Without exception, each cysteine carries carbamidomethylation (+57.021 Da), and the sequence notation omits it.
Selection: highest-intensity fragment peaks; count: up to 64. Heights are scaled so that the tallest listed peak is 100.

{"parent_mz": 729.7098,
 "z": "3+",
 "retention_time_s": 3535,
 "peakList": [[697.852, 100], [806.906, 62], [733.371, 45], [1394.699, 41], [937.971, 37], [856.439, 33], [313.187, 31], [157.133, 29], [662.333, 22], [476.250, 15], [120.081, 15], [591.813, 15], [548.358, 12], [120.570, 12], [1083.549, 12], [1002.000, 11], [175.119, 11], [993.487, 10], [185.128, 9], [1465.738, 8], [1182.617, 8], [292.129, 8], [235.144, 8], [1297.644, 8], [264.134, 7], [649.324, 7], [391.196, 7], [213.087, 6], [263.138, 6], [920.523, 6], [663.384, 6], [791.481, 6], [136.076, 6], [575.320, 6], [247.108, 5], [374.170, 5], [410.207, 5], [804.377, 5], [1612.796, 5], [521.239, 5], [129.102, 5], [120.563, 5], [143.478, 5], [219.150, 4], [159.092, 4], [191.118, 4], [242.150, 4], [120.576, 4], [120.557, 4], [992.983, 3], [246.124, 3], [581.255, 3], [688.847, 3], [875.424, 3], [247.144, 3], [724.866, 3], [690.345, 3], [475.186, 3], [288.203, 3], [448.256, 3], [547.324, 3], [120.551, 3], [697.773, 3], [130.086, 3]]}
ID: AIQYVFAPDVM(+31.99)EKDFLLR
Confidence in the match: 90%
PTMs: dioxidation on M11; Elemental formula: C101H155N23O29S; Cleavages seen: 15 of 17; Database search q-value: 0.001; Protein match: Condensin complex subunit 1 (dpy-28, Q9U2M1); Location: 230-247; Organism: Caenorhabditis elegans; Neutral mass: 2186.108 Da
Peak annotations: {"120.081": "immonium F", "136.076": "immonium Y", "157.133": "a2", "175.119": "y1", "185.128": "b2", "213.087": "int(PD)", "219.150": "int(VF-CO)", "235.144": "int(YV-CO)", "242.150": "int(IQ)", "247.144": "int(VF)", "263.138": "int(YV)", "264.134": "int(QY-CO)", "288.203": "y2", "292.129": "int(QY)", "313.187": "b3", "391.196": "int(QYV)", "410.207": "int(YVF)", "448.256": "a4", "475.186": "int(PDVM(+31.99))", "476.250": "b4", "547.324": "a5", "548.358": "y4", "575.320": "b5", "591.813": "y9(2+)", "649.324": "y10(2+)", "663.384": "y5", "688.847": "y11-H2O(2+)", "697.852": "y11(2+)", "733.371": "y12(2+)", "791.481": "y6", "806.906": "y13(2+)", "856.439": "y14(2+)", "920.523": "y7", "937.971": "y15(2+)", "993.487": "y16-NH3(2+)", "1002.000": "y16(2+)", "1083.549": "y8", "1182.617": "y9", "1297.644": "y10", "1394.699": "y11", "1465.738": "y12", "1612.796": "y13"}

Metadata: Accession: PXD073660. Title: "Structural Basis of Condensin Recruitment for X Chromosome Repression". Sample: Caenorhabditis elegans. Proteolysis was carried out with trypsin. MS used: Orbitrap Ascend.